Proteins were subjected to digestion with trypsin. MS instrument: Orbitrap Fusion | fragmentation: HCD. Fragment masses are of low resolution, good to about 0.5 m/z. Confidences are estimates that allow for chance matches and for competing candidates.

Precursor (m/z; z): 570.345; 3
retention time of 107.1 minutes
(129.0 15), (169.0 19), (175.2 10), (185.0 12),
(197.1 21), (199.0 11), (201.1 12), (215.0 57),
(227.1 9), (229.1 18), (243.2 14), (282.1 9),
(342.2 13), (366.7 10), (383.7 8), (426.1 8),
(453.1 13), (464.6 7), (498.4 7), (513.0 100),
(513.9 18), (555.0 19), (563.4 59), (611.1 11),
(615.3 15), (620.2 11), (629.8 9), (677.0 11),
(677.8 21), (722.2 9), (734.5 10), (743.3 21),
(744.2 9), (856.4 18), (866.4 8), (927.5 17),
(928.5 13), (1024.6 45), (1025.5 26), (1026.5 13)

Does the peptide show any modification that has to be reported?
No, there is none to report.

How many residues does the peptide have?
The peptide is 15 residues long.

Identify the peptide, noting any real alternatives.
ELLDLTPAIKDIVLR
ID confidence: firm, 99%
Could also be: none

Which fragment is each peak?
513.0 [y(9)(2+)], 563.4 [y(10)(2+)], 215.0 [a(2)], 1024.6 [y(9)], 1025.5 [y(9) M+1], 743.3 [y(6)], 677.8 [y(12)(2+)], 856.4 [y(7)], 927.5 [y(8)], 615.3 [y(5)], 243.2 [b(2)], 453.1 [b(4)-H2O], 928.5 [y(8) M+1], 620.2 [y(11)(2+)], 175.2 [y(1)], 744.2 [y(6) M+1], 464.6 [y(8)(2+)]

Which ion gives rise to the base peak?
The peak at m/z 513.0 is the ion y(9)(2+), which here means the last 9 residues (PAIKDIVLR), charge 2+.

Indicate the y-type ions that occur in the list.
y1, y5, y6, y7, y8, y9, y10, y11 and y12.

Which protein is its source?
E3 UFM1-protein ligase 1 (ufl1.L, A0A1L8G9N9), residues 772 to 786.

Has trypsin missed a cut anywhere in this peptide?
The missed-cleavage count is 1, with no cut after K10.